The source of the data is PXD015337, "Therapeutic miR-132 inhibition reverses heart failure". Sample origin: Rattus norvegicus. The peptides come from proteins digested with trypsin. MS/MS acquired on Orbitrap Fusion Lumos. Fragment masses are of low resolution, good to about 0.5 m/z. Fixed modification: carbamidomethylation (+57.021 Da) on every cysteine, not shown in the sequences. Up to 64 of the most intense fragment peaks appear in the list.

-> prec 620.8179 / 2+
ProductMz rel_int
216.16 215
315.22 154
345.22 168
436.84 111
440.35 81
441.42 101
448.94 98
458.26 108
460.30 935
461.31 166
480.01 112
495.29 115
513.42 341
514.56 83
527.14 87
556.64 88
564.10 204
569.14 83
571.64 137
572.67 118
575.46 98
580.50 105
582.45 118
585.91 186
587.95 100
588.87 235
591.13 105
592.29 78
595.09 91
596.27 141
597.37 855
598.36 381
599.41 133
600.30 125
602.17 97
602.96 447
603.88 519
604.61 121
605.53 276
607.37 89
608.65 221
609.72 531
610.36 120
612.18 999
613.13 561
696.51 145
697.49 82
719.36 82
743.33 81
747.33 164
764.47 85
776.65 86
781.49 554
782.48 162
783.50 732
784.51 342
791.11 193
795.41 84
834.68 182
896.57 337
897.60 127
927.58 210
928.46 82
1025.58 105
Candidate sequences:
  NTEISVHPSTR (confidence 99%)
PTMs: none
Molecular formula: C51H85N17O19
Monoisotopic mass: 1239.6208 Da
Explained intensity: 51%
Neutral mass: 1239.621 Da
Residues the ladder does not order: P8-R11
Peak labels:
ion	m/z
b2	216.16
b3	345.22
y8 2+	448.94
b4	458.26
y4	460.30
y4 13C	461.31
y9 2+	513.42
y10 2+	564.10
y5	597.37
y5 13C	598.36
prec-H2O 2+	612.18
y6	696.51
y6 13C	697.49
b7-NH3	764.47
b7	781.49
b7 13C	782.48
y7	783.50
y7 13C	784.51
y8	896.57
y8 13C	897.60
y9	1025.58